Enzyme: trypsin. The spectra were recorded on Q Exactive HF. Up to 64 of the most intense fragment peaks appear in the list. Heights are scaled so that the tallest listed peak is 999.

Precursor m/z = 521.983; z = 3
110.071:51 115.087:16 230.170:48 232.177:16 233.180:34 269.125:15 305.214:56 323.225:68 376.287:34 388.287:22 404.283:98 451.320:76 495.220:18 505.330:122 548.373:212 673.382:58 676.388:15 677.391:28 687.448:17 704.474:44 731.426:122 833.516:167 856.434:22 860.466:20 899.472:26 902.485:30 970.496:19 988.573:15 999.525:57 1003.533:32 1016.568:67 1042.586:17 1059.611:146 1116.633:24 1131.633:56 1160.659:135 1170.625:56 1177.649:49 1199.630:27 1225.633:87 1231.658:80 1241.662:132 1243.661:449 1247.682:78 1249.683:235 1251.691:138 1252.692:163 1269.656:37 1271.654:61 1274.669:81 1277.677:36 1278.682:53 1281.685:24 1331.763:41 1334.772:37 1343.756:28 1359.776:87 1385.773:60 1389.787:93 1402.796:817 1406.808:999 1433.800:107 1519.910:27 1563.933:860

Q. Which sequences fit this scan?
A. (tmtpro)-VTPEERPK(tmtpro) - 99%

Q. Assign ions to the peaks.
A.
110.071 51 unknown
115.087 16 unknown
230.170 48 unknown
232.177 16 unknown
233.180 34 unknown
269.125 15 unknown
305.214 56 tag ion
323.225 68 unknown
376.287 34 a1
388.287 22 unknown
404.283 98 b1
451.320 76 y1
495.220 18 unknown
505.330 122 b2
548.373 212 y2
673.382 58 unknown
676.388 15 unknown
677.391 28 unknown
687.448 17 y3-17
704.474 44 y3
731.426 122 b4
833.516 167 y4
856.434 22 unknown
860.466 20 b5
899.472 26 unknown
902.485 30 unknown
970.496 19 unknown
988.573 15 a6
999.525 57 unknown
1003.533 32 unknown
1016.568 67 b6
1042.586 17 y6-17
1059.611 146 y6
1116.633 24 unknown
1131.633 56 unknown
1160.659 135 y7
1170.625 56 unknown
1177.649 49 unknown
1199.630 27 unknown
1225.633 87 unknown
1231.658 80 unknown
1241.662 132 unknown
1243.661 449 unknown
1247.682 78 unknown
1249.683 235 unknown
1251.691 138 unknown
1252.692 163 unknown
1269.656 37 unknown
1271.654 61 unknown
1274.669 81 unknown
1277.677 36 unknown
1278.682 53 unknown
1281.685 24 unknown
1331.763 41 unknown
1334.772 37 unknown
1343.756 28 unknown
1359.776 87 unknown
1385.773 60 unknown
1389.787 93 unknown
1402.796 817 unknown
1406.808 999 unknown
1433.800 107 unknown
1519.910 27 unknown
1563.933 860 precursor